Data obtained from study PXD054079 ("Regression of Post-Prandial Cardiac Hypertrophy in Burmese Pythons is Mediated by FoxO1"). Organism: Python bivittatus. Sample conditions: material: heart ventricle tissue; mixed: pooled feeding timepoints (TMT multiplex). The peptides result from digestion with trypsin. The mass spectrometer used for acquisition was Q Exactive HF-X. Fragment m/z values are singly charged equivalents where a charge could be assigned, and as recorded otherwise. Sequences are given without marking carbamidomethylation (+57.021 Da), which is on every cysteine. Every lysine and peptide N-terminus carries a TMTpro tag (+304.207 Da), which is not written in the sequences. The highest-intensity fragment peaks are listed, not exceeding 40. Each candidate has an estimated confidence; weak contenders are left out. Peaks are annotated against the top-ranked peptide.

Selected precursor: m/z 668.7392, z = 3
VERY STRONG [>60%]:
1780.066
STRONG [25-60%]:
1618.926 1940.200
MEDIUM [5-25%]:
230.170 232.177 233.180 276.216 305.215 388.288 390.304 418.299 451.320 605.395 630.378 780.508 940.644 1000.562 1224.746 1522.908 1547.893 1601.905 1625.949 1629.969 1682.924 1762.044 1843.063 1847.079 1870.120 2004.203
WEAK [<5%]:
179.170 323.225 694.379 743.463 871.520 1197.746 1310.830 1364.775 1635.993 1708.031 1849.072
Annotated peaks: y1 +K at 451.32, y3 +GK at 940.64, y5 +QE at 1197.75, y6 +L at 1310.83, b1 +L at 418.30, b3 +M[Oxidation]E at 694.38, y8-CH4SO at 1522.91, b3-CH4SO at 630.38, b4-CH4SO at 743.46, b5-CH4SO at 871.52, b6-CH4SO at 1000.56, a1 at 390.30, precursor at 2004.20, intact tag at 305.22
ID: LM[Oxidation]ELQEGKK
Conf.: good, 90%
Modified residues: oxidation on M2
Molecular formula: C70[13C]21H157N15[15N]6O25S
Theoretical neutral mass: 2003.1907 Da
Precursor mass error: +2.5 ppm
Matched intensity: 25%
Protein: Glucosidase 2 subunit beta (PRKCSH, A0A9F2MX64)
Position in protein: 162-170
Taxon: Python bivittatus
Residues whose order the peaks leave open: M2-E3, Q5-E6, G7-K8